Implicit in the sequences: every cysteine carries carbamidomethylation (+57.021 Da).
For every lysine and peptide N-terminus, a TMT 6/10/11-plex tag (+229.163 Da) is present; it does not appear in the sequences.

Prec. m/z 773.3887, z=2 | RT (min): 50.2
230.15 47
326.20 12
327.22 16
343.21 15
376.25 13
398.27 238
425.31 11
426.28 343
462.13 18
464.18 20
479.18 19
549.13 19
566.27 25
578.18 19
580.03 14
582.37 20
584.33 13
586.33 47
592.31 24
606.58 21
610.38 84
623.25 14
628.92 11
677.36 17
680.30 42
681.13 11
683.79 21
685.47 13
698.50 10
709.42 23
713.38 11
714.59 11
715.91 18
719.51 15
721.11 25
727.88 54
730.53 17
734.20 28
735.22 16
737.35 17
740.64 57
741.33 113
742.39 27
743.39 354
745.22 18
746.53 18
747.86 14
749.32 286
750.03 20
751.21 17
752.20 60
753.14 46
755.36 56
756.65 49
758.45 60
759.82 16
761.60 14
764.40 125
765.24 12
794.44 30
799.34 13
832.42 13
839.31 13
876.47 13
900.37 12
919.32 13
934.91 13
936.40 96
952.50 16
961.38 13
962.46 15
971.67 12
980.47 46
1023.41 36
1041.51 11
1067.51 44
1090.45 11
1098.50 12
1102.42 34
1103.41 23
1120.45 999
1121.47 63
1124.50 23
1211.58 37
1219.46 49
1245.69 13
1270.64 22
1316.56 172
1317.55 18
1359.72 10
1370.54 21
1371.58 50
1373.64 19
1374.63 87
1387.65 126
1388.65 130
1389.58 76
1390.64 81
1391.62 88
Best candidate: PVPSPSWSGSCR
Conf.: 0.99
Chemical formula: C64[13C]4H105N18[15N]O20S; Precursor error: +1.3 ppm; Bonds covered: 10 of 11; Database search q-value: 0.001; From protein: Sentrin-specific protease 1 (SENP1, Q9P0U3); Residues: 154-165; Species: Homo sapiens
Marked peaks:
- 398.27: a2
- 426.28: b2
- 566.27: y5
- 582.37: a4
- 592.31: b4-18
- 610.38: b4
- 734.20: y6-18
- 752.20: y6
- 764.40: precursor-18(2+)
- 794.44: b6
- 936.40: y8
- 980.47: b7
- 1023.41: y9
- 1067.51: b8
- 1102.42: y10-18
- 1120.45: y10
- 1121.47: y10 13C
- 1124.50: b9
- 1211.58: b10
- 1219.46: y11
- 1371.58: b11

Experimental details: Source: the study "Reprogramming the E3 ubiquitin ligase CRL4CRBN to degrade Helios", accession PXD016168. The sample was prepared from Homo sapiens. The sample: run type: fraction series; strain: Jurkat; material: cells; health: T-cell acute lymphoblastic leukemia cell line; time: 4 hours; tmt channels: vehicle (DMSO) x3, ALV1 1 µM, ALV2 1 µM; fraction: 4. Digestion protease: trypsin. MS2 spectra: CID, acquired on Orbitrap Fusion Lumos. Fragments were measured at unit resolution, so match them within 0.5 m/z.